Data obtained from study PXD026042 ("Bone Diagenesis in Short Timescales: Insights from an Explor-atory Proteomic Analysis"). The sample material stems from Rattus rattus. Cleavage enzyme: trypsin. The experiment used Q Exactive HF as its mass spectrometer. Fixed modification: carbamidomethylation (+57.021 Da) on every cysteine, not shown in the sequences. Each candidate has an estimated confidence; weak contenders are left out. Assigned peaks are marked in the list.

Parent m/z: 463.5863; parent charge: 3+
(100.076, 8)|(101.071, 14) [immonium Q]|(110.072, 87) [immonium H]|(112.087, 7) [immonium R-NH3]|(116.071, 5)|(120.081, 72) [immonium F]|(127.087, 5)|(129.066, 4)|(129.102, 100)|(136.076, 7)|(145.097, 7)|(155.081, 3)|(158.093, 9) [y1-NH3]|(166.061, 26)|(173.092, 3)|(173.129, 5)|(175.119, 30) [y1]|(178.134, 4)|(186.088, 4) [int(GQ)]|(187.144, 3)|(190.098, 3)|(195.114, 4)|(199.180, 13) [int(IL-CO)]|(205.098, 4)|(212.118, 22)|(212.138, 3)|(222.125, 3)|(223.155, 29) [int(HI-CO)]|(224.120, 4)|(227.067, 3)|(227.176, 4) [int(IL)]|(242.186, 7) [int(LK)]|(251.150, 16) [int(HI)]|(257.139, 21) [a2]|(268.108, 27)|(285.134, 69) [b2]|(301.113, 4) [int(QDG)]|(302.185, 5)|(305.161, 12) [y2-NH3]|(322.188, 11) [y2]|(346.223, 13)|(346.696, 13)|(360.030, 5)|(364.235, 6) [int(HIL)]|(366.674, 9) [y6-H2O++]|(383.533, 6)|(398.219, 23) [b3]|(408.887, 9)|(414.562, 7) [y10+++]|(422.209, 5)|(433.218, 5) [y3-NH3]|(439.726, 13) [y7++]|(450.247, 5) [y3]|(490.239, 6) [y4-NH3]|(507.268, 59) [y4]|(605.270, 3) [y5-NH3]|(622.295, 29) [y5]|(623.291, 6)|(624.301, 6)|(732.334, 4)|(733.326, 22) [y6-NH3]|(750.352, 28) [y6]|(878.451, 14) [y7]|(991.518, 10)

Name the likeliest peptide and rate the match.
FHILKQDGQFR
Match probability: 99%